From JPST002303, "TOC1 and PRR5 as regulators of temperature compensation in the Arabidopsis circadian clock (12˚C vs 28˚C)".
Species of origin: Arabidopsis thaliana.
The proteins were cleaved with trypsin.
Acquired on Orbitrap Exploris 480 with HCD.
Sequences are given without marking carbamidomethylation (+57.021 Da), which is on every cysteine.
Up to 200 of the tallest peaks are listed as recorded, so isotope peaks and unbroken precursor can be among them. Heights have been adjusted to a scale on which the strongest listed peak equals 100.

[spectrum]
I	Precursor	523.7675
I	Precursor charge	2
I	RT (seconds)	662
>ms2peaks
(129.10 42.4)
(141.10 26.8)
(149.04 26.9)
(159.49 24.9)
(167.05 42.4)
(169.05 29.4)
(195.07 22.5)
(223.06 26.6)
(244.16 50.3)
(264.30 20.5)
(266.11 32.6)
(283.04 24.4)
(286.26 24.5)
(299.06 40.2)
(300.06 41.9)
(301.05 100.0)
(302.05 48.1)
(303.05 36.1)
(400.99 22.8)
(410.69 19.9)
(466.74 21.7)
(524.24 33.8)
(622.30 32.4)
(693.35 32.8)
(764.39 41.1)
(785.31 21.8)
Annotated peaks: y2 244.16 | y6 693.35 | y7 764.39 | y9(2+) 466.74 | b3-17 266.11 | b7-18 622.30
First choice: NPAAASQYPK (confidence 90%)
Elemental formula: C46H71N13O15
Mass error: +1.1 ppm
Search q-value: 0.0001